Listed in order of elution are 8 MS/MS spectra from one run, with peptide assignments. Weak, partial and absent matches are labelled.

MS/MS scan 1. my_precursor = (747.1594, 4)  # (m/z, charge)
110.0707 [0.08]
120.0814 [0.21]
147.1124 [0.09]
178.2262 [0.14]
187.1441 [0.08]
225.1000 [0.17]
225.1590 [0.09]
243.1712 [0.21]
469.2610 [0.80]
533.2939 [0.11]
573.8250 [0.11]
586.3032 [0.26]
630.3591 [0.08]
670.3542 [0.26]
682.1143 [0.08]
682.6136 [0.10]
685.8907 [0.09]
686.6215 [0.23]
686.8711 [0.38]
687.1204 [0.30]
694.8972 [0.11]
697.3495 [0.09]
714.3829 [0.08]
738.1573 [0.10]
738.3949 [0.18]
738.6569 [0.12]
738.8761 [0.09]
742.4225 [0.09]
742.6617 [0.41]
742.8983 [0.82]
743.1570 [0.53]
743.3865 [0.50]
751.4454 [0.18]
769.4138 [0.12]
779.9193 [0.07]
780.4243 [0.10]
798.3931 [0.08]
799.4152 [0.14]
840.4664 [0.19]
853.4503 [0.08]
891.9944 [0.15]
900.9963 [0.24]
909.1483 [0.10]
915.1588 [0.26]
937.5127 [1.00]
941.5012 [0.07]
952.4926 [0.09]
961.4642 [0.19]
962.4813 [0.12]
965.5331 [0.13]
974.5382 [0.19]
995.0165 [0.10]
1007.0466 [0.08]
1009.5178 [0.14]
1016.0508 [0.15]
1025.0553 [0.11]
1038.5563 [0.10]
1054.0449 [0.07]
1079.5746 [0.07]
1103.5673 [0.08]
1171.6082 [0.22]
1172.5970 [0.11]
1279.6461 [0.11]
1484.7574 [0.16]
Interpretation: no peptide assigned

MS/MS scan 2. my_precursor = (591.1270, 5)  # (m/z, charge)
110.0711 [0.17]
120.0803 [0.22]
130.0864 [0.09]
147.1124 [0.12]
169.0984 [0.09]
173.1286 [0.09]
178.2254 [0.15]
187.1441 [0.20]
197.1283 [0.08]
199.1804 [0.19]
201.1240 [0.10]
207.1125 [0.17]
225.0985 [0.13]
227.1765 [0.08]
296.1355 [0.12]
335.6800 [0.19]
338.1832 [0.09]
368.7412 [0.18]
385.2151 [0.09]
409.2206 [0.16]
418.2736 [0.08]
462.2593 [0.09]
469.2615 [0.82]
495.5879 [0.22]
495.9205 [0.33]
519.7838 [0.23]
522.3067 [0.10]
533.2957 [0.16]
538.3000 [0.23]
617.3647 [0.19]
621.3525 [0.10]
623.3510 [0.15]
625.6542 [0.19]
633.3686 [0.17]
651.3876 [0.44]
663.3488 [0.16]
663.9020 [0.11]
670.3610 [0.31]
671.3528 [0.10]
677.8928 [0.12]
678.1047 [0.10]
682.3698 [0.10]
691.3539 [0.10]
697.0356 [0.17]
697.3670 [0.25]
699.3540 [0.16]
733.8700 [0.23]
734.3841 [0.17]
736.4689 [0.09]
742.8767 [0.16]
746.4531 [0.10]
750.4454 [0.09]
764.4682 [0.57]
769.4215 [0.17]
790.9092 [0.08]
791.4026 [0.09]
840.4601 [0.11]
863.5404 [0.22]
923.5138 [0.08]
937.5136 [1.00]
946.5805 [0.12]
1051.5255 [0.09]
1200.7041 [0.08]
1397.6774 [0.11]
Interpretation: unidentified

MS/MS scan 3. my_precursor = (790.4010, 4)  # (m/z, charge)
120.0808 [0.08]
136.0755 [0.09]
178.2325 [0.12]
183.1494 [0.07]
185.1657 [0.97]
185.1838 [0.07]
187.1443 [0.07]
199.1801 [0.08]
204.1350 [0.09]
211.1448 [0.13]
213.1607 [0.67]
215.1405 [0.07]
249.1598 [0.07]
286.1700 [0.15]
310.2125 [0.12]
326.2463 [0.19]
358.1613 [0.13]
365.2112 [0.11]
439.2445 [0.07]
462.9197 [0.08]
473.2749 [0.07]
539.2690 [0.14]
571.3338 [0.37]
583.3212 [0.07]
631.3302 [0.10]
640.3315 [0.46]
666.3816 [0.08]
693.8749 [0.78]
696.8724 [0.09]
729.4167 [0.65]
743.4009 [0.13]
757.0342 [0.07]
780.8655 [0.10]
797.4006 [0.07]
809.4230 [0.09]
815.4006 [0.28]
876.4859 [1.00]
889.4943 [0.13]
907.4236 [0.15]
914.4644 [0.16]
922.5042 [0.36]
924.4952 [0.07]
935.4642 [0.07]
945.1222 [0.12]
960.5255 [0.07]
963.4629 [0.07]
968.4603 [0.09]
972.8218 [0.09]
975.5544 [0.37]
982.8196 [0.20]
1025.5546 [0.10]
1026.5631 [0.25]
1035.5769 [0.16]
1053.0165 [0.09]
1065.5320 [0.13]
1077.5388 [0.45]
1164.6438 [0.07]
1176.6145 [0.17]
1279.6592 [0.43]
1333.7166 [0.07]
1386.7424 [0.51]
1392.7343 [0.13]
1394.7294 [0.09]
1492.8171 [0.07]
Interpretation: IVLLDESFHPLNELVPLVYVEDPKGNR with an iron(III) ion in place of three protons (+52.911 Da); the site is not settled (40%); another sequence or form (60%)
Fragment matches:
imm. F	120.0808
imm. Y	136.0755
int. PL-CO	183.1494
a(2)	185.1657
int. PL	211.1448
b(2)	213.1607
y(5)^2+	286.1700
int. LVP	310.2125
b(3)	326.2463
y(12)^3+	462.9197
int. PLVY	473.2749
y(9)^2+	539.2690
y(5)	571.3338
int. PLNELV	666.3816
y(12)^2+	693.8749
y(13)^2+	743.4009
y(7)-H2O	797.4006
y(7)	815.4006
y(23)^3+	907.4236
y(8)	914.4644
b(16)^2+	935.4642
y(24)^3+	945.1222
y(25)^3+	982.8196
y(18)^2+	1026.5631
y(9)	1077.5388
y(10)	1176.6145
y(12)	1386.7424

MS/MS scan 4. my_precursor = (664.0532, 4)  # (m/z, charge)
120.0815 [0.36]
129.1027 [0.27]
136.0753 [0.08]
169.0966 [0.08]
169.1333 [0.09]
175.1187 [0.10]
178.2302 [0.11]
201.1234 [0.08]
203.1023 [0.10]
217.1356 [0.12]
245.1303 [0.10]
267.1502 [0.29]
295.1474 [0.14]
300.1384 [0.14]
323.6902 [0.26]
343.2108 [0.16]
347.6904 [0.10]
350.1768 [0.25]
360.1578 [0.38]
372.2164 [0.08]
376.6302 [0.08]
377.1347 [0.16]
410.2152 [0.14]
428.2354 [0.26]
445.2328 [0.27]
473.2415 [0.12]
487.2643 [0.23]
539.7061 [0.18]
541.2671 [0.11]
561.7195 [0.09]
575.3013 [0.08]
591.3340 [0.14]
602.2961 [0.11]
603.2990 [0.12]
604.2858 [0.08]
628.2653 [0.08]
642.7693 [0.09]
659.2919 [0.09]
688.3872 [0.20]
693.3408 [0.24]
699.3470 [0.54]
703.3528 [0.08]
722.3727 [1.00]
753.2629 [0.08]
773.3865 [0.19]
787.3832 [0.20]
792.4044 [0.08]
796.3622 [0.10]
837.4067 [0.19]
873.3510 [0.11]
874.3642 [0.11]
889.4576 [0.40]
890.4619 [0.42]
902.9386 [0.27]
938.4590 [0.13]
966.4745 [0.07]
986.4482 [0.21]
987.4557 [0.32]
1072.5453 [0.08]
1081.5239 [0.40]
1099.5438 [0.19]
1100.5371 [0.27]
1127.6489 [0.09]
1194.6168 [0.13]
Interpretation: unknown

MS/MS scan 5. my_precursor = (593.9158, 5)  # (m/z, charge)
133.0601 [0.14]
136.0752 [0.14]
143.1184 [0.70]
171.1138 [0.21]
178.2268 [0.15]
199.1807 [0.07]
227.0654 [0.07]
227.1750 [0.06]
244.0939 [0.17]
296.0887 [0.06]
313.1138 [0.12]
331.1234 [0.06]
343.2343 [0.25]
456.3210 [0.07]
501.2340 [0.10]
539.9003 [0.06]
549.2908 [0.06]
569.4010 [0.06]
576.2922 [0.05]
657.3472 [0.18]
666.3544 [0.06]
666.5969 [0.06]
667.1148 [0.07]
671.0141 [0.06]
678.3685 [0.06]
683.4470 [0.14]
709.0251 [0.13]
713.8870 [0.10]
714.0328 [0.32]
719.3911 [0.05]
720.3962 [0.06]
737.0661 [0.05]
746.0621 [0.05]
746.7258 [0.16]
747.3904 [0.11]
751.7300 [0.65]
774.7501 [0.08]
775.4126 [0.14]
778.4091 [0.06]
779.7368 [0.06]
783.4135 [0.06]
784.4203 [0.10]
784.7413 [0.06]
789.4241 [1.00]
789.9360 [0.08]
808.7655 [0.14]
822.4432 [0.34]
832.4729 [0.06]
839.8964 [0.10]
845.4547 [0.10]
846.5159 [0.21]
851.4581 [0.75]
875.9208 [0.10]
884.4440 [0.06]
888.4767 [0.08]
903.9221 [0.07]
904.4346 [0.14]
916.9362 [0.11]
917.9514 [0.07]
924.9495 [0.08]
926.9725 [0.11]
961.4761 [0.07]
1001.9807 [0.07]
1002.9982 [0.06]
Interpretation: none found

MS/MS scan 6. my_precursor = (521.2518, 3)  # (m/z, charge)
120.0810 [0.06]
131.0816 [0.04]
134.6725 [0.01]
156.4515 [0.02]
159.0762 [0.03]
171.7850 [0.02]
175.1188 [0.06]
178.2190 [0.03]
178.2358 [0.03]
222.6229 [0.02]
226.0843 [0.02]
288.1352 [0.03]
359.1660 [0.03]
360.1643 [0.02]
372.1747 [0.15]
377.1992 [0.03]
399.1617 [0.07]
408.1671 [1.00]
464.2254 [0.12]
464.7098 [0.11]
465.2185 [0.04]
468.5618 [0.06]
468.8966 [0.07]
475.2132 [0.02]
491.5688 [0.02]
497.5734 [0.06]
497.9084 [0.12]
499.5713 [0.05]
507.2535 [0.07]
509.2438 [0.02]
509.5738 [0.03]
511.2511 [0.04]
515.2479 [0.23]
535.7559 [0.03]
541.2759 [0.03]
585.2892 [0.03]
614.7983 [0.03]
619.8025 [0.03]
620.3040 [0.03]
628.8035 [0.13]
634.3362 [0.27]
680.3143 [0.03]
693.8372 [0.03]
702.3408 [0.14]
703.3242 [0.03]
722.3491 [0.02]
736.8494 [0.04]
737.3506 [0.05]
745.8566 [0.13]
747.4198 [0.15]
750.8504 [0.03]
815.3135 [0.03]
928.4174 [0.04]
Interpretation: ASFSVLGDILGSAMR + a calcium ion in place of two protons (+37.947 Da) (site open) (90%)
From protein: Alpha-2-macroglobulin (A2M, Q7SIH1)
Fragment matches:
imm. F	120.0810
a(2)	131.0816
b(2)	159.0762
y(1)	175.1188
b(3)-H2O	288.1352
y(3)-NH3	360.1643
y(3)	377.1992
y(4)	464.2254
y(13)^3+	468.5618
y(13)^3+ M+1	468.8966
y(14)^3+	497.5734
precursor-H2O^3+	515.2479
y(10)^2+	535.7559
y(11)^2+	585.2892
y(12)-H2O^2+	619.8025
y(12)-H2O^2+ M+1	620.3040
y(12)^2+	628.8035
y(6)	634.3362
y(13)-NH3^2+	693.8372
y(13)^2+	702.3408
y(14)-H2O^2+	736.8494
y(14)-NH3^2+	737.3506
y(14)^2+	745.8566
y(7)	747.4198
b(8)	815.3135
b(9)	928.4174

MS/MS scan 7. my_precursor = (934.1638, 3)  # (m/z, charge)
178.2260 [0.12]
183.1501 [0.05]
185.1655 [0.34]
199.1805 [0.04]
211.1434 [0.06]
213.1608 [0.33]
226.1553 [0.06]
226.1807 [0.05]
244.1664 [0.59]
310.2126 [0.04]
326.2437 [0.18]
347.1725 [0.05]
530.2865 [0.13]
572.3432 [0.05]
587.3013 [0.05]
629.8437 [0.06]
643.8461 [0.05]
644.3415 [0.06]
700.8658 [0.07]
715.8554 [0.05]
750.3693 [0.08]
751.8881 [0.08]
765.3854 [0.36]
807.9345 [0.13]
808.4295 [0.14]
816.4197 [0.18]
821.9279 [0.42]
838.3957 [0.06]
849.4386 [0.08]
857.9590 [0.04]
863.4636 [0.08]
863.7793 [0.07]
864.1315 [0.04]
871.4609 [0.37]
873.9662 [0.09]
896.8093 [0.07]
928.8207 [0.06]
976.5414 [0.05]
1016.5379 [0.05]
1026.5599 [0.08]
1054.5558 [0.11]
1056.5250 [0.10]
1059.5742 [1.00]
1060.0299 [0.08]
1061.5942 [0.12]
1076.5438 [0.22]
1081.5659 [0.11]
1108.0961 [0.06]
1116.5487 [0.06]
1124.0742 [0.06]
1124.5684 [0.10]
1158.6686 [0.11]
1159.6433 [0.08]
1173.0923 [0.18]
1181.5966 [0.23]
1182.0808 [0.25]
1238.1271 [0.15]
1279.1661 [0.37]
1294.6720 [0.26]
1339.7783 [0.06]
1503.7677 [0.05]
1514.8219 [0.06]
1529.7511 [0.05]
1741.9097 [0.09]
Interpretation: IVLLDESFHPLNELVPLVYVEDPK and a sodium ion in place of a proton (+21.982 Da), position not fixed by the fragments (90%)
From protein: Alpha-2-macroglobulin (A2M, Q7SIH1)
Fragment matches:
int. PL-CO	183.1501
a(2)	185.1655
int. PL	211.1434
b(2)	213.1608
y(2)-H2O	226.1553
y(2)	244.1664
int. LVP	310.2126
b(3)	326.2437
y(9)^2+	530.2865
int. PLVYV	572.3432
y(5)	587.3013
b(11)^2+	643.8461
b(12)^2+	700.8658
y(6)	750.3693
b(13)^2+	765.3854
b(14)^2+	821.9279
y(7)	849.4386
b(15)^2+	871.4609
b(17)^2+	976.5414
y(9)	1059.5742
b(9)	1076.5438
y(19)^2+	1124.0742
y(19)^2+ M+1	1124.5684
y(20)^2+	1181.5966
y(21)^2+	1238.1271
b(22)^2+	1279.1661
y(22)^2+	1294.6720
y(13)	1514.8219
b(13)	1529.7511
b(15)	1741.9097

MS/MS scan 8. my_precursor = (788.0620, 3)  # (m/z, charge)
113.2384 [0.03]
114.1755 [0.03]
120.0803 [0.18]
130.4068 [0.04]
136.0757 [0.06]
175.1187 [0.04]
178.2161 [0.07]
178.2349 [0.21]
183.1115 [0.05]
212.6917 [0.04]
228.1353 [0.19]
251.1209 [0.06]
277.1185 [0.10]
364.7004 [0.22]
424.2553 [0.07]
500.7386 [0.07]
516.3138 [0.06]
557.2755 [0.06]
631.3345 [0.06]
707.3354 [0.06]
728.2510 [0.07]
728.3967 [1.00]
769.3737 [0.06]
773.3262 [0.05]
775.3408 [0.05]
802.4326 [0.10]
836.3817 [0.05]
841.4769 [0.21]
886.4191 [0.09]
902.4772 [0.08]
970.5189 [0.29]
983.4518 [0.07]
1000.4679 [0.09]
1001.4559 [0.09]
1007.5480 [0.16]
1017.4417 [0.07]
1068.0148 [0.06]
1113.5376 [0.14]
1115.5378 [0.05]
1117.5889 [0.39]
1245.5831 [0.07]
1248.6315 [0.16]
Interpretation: INPVWNEM(ox)IMFELPDDLLR at M+1 (98%)
From protein: Synaptotagmin-13 (Syt13, Q9EQT6)
Fragment matches:
imm. F	120.0803
y(1)	175.1187
b(2)	228.1353
int. FE	277.1185
y(6)^2+	364.7004
b(4)	424.2553
y(4)	516.3138
y(5)	631.3345
y(6)	728.3967
int. PVWNEM(ox)	773.3262
y(7)	841.4769
y(8)	970.5189
b(9)	1113.5376
y(18)-H2O^2+	1115.5378
y(9)	1117.5889
y(10)	1248.6315

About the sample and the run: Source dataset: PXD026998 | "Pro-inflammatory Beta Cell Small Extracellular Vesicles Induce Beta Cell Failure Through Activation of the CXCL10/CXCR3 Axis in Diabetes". Sampled organism(s): Mus musculus. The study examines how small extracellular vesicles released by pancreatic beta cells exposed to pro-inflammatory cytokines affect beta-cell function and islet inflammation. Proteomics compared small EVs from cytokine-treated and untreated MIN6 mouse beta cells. Conditions of this sample: strain: MIN6; material: small extracellular vesicles from beta cells. Digestion: trypsin. The measurements used Orbitrap Fusion Lumos as the mass spectrometer and HCD for fragmentation.